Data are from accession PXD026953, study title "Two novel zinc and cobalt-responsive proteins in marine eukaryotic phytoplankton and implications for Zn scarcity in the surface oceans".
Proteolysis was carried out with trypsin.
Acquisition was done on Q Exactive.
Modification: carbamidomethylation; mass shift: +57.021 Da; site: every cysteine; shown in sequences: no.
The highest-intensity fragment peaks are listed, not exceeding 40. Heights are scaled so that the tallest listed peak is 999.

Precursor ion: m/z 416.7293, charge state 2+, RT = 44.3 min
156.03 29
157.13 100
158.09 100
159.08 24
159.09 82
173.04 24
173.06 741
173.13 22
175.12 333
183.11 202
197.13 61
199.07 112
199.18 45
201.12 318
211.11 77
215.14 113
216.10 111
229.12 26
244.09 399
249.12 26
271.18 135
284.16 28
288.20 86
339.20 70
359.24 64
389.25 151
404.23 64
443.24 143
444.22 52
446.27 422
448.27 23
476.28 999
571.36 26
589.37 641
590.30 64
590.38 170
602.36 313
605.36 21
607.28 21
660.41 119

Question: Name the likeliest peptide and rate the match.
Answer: DGALSTLR (prob. 99%)

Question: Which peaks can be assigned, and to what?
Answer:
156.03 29 n/a
157.13 100 n/a
158.09 100 y1-NH3
159.08 24 n/a
159.09 82 n/a
173.04 24 n/a
173.06 741 b2
173.13 22 int LS-CO
175.12 333 y1
183.11 202 int LS-H2O
197.13 61 int TL-H2O
199.07 112 n/a
199.18 45 n/a
201.12 318 int LS
211.11 77 n/a
215.14 113 int TL
216.10 111 a3
229.12 26 n/a
244.09 399 b3
249.12 26 n/a
271.18 135 y2-NH3
284.16 28 n/a
288.20 86 y2
339.20 70 n/a
359.24 64 n/a
389.25 151 y3
404.23 64 n/a
443.24 143 n/a
444.22 52 n/a
446.27 422 n/a
448.27 23 n/a
476.28 999 y4
571.36 26 y5-H2O
589.37 641 y5
590.30 64 n/a
590.38 170 n/a
602.36 313 n/a
605.36 21 n/a
607.28 21 n/a
660.41 119 y6

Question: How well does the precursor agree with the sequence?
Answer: The deviation from the calculated m/z of 416.7298 is -1.2 ppm.

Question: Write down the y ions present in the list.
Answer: y1, y2, y3, y4, y5 and y6.